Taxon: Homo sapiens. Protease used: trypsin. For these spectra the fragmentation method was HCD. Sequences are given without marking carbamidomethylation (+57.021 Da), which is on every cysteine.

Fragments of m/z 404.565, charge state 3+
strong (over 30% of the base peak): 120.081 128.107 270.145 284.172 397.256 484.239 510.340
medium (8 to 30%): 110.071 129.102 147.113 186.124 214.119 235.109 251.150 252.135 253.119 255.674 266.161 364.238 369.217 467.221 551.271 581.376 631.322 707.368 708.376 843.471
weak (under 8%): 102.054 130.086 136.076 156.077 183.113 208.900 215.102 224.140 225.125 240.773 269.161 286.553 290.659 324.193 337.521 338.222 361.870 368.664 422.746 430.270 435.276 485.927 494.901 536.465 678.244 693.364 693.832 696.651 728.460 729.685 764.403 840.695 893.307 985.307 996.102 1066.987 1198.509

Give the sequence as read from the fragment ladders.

The precursor m/z of 404.565 at charge 3+ translates to a neutral mass of 1210.673 Da.

For the y series, read from the C-terminus and start from water plus a proton (19.018):
y1 147.113: +128.095 = K
y2 284.172: +137.059 = H
y3 397.256: +113.084 = L/I
y4 510.340: +113.084 = L/I
y5 581.376: +71.036 = A
y7 843.471: +262.095 = possibly D + F, or M + M (order not shown)
Beyond the last y ion, up to the whole peptide (MH+): 368.21 = an unread stretch

b-ion series, N-terminus onward, starting at 1.007 (a proton):
b? 270.145: +269.138 = an unread stretch
b? 369.217: +99.072 = V
b? 484.239: +115.022 = D

Joining the ladders at b 484.239 and y 581.376: 147.07 = F

These singly charged ions give only part of the sequence: {269.138}VDFALLHK. I and L are not distinguished.

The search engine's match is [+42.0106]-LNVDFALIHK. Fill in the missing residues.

- [+42.0106]-LN: calculated 269.138, observed 269.138
Calculated mass 1210.671 Da; observed 1210.673 Da.

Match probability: 99%
Explained peaks: 110.07 = imm. H | 120.08 = imm. F | 128.11 = a1 | 129.10 = y1-H2O | 130.09 = y1-NH3 | 147.11 = y1 | 186.12 = int. NV-CO | 214.12 = int. NV | 215.10 = int. VD | 251.15 = int. IH | 252.14 = b2-H2O | 253.12 = b2-NH3 | 255.67 = y4^2 | 266.16 = y2-H2O | 270.15 = b2 | 284.17 = y2 | 364.24 = int. LIH | 369.22 = b3 | 397.26 = y3 | 484.24 = b4 | 510.34 = y4 | 581.38 = y5 | 843.47 = y7